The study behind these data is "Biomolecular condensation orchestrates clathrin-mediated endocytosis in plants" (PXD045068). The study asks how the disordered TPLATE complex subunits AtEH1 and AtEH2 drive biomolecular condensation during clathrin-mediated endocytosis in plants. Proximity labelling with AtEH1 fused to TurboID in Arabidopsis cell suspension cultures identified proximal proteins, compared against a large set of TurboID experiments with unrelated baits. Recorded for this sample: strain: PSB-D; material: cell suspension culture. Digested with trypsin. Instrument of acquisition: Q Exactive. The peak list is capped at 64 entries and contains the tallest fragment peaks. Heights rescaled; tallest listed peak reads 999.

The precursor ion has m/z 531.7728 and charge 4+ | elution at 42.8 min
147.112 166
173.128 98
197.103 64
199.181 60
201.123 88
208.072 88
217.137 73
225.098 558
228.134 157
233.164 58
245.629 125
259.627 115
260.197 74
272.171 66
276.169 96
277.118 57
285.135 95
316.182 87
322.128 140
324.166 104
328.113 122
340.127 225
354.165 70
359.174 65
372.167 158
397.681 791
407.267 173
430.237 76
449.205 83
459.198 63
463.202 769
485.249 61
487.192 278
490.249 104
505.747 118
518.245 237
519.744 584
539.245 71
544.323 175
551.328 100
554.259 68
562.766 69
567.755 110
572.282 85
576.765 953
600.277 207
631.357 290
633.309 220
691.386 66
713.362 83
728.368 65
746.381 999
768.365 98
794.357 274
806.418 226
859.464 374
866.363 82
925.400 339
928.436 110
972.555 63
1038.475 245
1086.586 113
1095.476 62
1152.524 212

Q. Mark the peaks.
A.
y1: 147.11
y2: 260.20
y3: 407.27
y4: 544.32
y5: 631.36
y5++: 316.18
y6: 746.38
y7: 859.46
y7++: 430.24
y8: 972.56
y9: 1086.59
b2: 225.10
b3: 324.17
b5: 518.25
b5++: 259.63
b7: 794.36
b7++: 397.68
b8: 925.40
b8++: 463.20
b9: 1038.48
b9++: 519.74
b10: 1152.52
b10++: 576.77
b11++: 633.31
y6-H2O: 728.37
b10-H2O++: 567.76
a2: 197.10
a5: 490.25
int LN: 228.13
int FE: 277.12
int HF: 285.14
int DSH: 340.13
int MLN: 359.17
int SHF: 372.17
int SHFL: 485.25
int DSHF: 487.19

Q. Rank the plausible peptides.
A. {"SHVGHFEMLNLLDSHFLK": 0.99}

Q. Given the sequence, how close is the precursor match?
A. Against the calculated m/z of 531.7728, the error is -0.1 ppm.